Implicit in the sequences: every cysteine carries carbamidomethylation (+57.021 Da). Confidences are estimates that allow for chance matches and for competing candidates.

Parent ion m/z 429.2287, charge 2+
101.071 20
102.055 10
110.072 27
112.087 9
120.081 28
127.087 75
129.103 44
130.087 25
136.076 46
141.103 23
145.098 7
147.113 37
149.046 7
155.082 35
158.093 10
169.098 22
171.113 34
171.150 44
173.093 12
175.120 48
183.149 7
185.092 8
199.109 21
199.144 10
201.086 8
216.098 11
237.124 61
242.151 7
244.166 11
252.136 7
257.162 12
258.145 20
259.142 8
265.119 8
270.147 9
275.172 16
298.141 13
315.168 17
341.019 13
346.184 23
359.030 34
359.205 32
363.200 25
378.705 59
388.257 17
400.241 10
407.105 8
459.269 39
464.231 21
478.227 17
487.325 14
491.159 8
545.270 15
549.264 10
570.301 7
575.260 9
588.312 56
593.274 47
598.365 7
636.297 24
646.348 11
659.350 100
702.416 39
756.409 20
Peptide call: TPAELGNR
Estimated confidence: confident, 99%
Mods: none
Chemical formula: C35H60N12O13
Error: +3.0 ppm
Share of listed intensity explained: 32%
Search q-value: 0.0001
Observed mass: 856.443 Da
Assignments:
  102.055 Imm-E
  112.087 Imm-R-NH3
  158.093 y_1-NH3
  171.113 a_2
  175.120 y_1
  199.109 b_2
  242.151 a_3
  252.136 b_3-H2O
  270.147 b_3
  298.141 internal PAE
  346.184 y_3
  378.705 y_7²⁺
  459.269 y_4
  570.301 y_5-H2O
  588.312 y_5
  659.350 y_6
  756.409 y_7

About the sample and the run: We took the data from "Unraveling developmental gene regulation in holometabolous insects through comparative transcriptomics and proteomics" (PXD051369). The origin of the sample is Bombyx mori. Sample conditions: material: whole animal; time: pupa, day 3 post-pupation; stage: pupa. Proteins were proteolysed with trypsin. Fragmentation was carried out by HCD, with Orbitrap Exploris 480 as the instrument.